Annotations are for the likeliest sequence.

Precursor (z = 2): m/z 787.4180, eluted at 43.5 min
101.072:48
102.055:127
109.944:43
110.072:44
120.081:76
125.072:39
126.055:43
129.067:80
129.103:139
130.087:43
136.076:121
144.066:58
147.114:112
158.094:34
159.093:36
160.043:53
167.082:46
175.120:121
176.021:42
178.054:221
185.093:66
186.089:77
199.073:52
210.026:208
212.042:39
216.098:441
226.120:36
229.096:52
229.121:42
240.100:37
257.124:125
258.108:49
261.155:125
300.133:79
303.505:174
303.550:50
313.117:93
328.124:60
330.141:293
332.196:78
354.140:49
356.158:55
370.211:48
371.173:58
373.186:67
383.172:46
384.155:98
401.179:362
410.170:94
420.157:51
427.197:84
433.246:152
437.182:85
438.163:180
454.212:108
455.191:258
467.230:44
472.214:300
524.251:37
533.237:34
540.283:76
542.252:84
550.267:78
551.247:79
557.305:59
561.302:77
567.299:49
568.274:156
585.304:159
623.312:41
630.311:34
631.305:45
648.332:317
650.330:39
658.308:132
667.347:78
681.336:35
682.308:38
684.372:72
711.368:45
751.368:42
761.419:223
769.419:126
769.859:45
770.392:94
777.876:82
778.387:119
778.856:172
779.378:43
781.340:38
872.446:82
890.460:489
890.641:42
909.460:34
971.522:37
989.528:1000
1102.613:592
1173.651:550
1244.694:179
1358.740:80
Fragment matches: 101.072 -> Q immonium; 102.055 -> E immonium; 129.103 -> y1-H2O; 130.087 -> y1-NH3; 147.114 -> y1; 158.094 -> int(NA-CO); 186.089 -> int(NA); 199.073 -> b2-NH3; 216.098 -> b2; 229.121 -> int(VE); 257.124 -> int(NAA); 261.155 -> y2; 300.133 -> int(NNA); 313.117 -> b3-NH3; 330.141 -> b3; 332.196 -> y3; 370.211 -> int(NAAI); 373.186 -> a4; 383.172 -> b4-H2O; 384.155 -> b4-NH3; 401.179 -> b4; 433.246 -> y4; 454.212 -> b5-H2O; 455.191 -> b5-NH3; 472.214 -> b5; 557.305 -> a6; 561.302 -> y5; 567.299 -> b6-H2O; 568.274 -> b6-NH3; 585.304 -> b6; 631.305 -> y6-NH3; 648.332 -> y6; 667.347 -> b7-NH3; 684.372 -> b7; 761.419 -> y7; 872.446 -> y8-H2O; 890.460 -> y8; 909.460 -> b9-NH3; 971.522 -> y9-H2O; 989.528 -> y9; 1102.613 -> y10; 1173.651 -> y11; 1244.694 -> y12; 1358.740 -> y13
Interpretation: TNNAAIVELSQTANK (very high)
Elemental formula: C65H112N20O25
Calculated monoisotopic mass: 1572.8107 Da
Mass error: +6.8 ppm
Bonds covered: 13 of 14
Protein match: HPr family phosphocarrier protein (KB449_15890, A0ABT6TI19)
Protein positions: 2-16
Order not fixed by the main ion series: T1-N2

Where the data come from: Source species: Cohnella sp. Recorded for this sample: strain: 56 VKM B-36720; genome: JAZDQE000000000; material: culture supernatant (secretome); extract: in-gel tryptic digest. Protein digestion was performed with trypsin. Instrument: Q Exactive HF (fragmentation by HCD).